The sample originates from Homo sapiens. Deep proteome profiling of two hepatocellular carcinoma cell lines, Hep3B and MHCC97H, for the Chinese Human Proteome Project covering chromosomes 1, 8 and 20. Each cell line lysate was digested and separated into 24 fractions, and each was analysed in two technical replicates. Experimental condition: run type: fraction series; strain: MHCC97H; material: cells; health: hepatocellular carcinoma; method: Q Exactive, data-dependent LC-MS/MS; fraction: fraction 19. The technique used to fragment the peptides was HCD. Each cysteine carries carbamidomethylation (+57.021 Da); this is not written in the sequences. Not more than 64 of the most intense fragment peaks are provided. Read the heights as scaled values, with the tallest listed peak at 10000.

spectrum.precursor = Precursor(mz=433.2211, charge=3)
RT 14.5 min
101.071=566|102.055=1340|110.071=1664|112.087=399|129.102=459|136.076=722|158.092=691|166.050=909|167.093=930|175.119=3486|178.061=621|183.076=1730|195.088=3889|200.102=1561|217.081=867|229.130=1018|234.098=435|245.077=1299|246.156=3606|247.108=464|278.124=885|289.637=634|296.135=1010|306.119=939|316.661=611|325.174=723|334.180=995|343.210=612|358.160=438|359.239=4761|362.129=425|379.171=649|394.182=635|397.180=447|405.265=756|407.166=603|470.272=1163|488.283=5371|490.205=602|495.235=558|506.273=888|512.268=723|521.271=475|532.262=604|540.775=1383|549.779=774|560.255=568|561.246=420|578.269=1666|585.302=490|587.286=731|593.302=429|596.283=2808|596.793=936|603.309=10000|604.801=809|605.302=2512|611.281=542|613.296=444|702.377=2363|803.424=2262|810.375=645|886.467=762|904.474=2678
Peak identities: Imm-Q = 101.07; Imm-E = 102.06; Imm-H = 110.07; Imm-R-NH3 = 112.09; y1-NH3 = 158.09; internal-GH-CO = 167.09; y1 = 175.12; b2-NH3 = 183.08; internal-GH = 195.09; b2 = 200.10; internal-DE-CO = 217.08; a3 = 229.13; internal-DE = 245.08; y2 = 246.16; internal-GHT-H2O = 278.12; b6-H2O^2 = 289.64; internal-GHT = 296.14; internal-DEL = 358.16; y3 = 359.24; b4 = 394.18; b8-NH3^2 = 397.18; y4-H2O = 470.27; y4 = 488.28; b5 = 495.24; y9-H2O^2 = 512.27; y9^2 = 521.27; y10-H2O^2 = 540.78; y10^2 = 549.78; b6-H2O = 578.27; y5-H2O = 585.30; b6 = 596.28; y5 = 603.31; y11-H2O^2 = 604.80; y11-NH3^2 = 605.30; y6 = 702.38; y7 = 803.42; b8 = 810.38; y8-H2O = 886.47; y8 = 904.47
Sequence: AQGHTTVDELAR
Conf.: confident
Alternative assignments: none found
PTMs: none; Monoisotopic mass: 1296.6422 Da; Cleavages seen: 10 of 11; Protein: Plectin (PLEC, Q15149); Protein's organism: Homo sapiens; Observed mass: 1296.641 Da